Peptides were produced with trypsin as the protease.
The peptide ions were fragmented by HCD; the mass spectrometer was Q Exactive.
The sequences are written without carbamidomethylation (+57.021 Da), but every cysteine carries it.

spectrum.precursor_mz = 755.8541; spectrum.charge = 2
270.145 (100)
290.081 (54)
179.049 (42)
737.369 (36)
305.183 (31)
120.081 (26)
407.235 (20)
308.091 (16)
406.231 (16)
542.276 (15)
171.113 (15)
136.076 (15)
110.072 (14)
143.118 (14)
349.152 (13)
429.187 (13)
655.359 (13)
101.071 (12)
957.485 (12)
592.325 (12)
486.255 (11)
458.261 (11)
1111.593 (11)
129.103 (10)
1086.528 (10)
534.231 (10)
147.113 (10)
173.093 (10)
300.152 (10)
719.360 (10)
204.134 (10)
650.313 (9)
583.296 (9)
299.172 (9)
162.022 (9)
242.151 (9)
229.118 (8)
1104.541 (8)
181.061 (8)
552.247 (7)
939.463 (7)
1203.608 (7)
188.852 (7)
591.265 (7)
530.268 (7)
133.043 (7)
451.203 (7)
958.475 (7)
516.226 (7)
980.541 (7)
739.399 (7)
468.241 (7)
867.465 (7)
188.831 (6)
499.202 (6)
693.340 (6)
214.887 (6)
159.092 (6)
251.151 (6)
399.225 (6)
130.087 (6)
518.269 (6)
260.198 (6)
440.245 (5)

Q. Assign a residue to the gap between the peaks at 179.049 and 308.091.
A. The observed gap, 129.042, agrees with the residue mass of glutamate (E), 129.043.

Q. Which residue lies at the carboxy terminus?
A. Cysteine, C.

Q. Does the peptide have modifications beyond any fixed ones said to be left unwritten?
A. No reportable modification.

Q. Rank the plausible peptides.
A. YQHLITNSFVEC
Estimated confidence: confident, 99%

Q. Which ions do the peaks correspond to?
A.
179.049	y1
308.091	y2
429.187	b3
542.276	b4
655.359	b5
957.485	b8
1104.541	b9
1203.608	b10
290.081	y2-H2O
939.463	b8-H2O
1086.528	b9-H2O
349.152	internal NSF
101.071	imm(Q)
110.072	imm(H)
120.081	imm(F)
133.043	imm(C(cam))
136.076	imm(Y)